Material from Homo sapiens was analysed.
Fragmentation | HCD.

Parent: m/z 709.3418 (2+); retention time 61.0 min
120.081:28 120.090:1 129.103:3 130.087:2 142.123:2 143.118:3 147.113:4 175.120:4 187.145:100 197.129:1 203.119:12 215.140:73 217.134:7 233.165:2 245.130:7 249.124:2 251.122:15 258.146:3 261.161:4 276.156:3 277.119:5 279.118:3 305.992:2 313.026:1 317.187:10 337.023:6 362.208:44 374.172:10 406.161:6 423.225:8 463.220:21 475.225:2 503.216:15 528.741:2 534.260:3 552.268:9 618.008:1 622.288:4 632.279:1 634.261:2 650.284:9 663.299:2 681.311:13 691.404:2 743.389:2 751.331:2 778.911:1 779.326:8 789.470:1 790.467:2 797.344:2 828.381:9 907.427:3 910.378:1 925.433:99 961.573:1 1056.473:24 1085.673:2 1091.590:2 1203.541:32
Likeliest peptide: TLFMPFEEFEK
Confidence: 99%
Monoisotopic mass: 1416.6635 Da
Mass error: +3.9 ppm
Bonds covered: 9 of 10
Source protein: Kynurenine 3-monooxygenase (KMO, O15229)
Location: 236-246
Organism: Homo sapiens
Measured neutral mass: 1416.669 Da
Stretches of unproven order: T1-L2
Peak identities: 120.081 is imm. F, 129.103 is y1-H2O, 130.087 is y1-NH3, 147.113 is y1, 187.145 is a2, 197.129 is b2-H2O, 215.140 is b2, 217.134 is PF-CO internal, 233.165 is LF-CO internal, 245.130 is PF internal, 249.124 is FE-CO internal, 251.122 is FM-CO internal, 258.146 is y2-H2O, 261.161 is LF internal, 276.156 is y2, 277.119 is FE internal, 279.118 is FM internal, 362.208 is b3, 374.172 is PFE internal, 406.161 is FEE internal, 423.225 is y3, 463.220 is y7²⁺, 503.216 is PFEE internal, 528.741 is y8²⁺, 534.260 is y4-H2O, 552.268 is y4, 650.284 is PFEEF internal, 663.299 is y5-H2O, 681.311 is y5, 779.326 is PFEEFE internal, 828.381 is y6, 907.427 is y7-H2O, 925.433 is y7, 1056.473 is y8, 1203.541 is y9